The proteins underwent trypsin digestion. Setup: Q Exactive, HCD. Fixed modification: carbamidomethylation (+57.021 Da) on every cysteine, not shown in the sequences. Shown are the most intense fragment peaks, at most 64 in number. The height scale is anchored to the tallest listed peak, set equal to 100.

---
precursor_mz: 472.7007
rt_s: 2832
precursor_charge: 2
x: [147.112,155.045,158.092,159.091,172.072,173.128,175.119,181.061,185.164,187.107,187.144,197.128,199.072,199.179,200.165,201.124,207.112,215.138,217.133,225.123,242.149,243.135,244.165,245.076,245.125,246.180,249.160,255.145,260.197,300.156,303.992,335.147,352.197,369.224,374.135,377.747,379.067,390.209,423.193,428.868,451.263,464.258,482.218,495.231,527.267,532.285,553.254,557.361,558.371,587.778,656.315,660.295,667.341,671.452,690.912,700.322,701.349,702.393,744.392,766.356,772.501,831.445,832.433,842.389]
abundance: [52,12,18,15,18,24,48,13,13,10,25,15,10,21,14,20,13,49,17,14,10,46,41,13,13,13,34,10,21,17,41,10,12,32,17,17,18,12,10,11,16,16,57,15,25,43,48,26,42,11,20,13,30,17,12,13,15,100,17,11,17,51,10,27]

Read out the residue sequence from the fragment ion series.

The precursor, m/z 472.7007 with charge state 2+, has neutral mass 943.387 Da.

y ions, from the C-terminus, starting at water plus a proton (19.018):
y1 175.119: +156.101 = R
y2 335.147: +160.028 = C(+57.02)
y3 482.218: +147.071 = F
y4 553.254: +71.036 = A
y5 700.322: +147.068 = F
MH+ exceeds the last y ion by 244.07, corresponding to possibly D + E, or M(+15.99) + P (order not shown)

So far the sequence reads {244.07}FAFCR, with masses in place of the unread parts.

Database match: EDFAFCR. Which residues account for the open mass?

244.07: ED, 244.070 by calculation
Calculated mass 943.386 Da; observed 943.387 Da.

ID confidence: 98%
Peak labels:
175.12	y1
335.15	y2
482.22	y3
553.25	y4
700.32	y5
245.08	b2
158.09	y1-NH3
374.14	b3-H2O
Probably mixed in: IEGLYPPR/2 at m/z 472.76, with b2 243.14, b3 300.16, y3 369.22, y4 532.29, y6 702.39